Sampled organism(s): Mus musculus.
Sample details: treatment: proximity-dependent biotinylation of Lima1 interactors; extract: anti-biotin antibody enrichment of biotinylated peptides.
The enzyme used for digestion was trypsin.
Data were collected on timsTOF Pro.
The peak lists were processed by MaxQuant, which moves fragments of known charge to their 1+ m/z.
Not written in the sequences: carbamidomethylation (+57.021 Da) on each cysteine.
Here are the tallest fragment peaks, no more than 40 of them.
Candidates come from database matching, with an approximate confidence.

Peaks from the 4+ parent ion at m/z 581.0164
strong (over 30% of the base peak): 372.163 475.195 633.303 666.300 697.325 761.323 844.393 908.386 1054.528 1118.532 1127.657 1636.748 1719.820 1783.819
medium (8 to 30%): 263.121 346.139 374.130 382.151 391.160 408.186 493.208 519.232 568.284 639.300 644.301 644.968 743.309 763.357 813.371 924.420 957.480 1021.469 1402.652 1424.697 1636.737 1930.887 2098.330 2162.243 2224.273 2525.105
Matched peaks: {"y3 +M(ox)NK": 408.186, "y6 +ESH": 761.323, "y7 +F": 908.386, "y8 +L": 1021.469, "y9 +P": 1118.532, "y10 2+ +F": 633.303, "y11 +H": 1402.652, "y13 +FS": 1636.748, "y14 +F": 1783.819, "y15 +F": 1930.887, "y15 3+": 644.301, "b3 +FNE": 391.160, "y5-CH4SO": 568.284, "y6-CH4SO": 697.325, "y6-H2O": 743.309, "y6-H2O 2+": 372.163, "y7-CH4SO": 844.393, "y8-CH4SO": 957.480, "y9-CH4SO": 1054.528, "y14-CH4SO": 1719.820, "b3-NH3": 374.130, "int FFSH": 519.232}
Proposed peptide: FNEFFFSHFPLFESHM(ox)NK
Conf.: secure
PTMs: oxidation on M16
Molecular formula: C112H145N25O28S
Monoisotopic mass: 2320.0412 Da
Matched intensity: 64%
Measured neutral mass: 2320.036 Da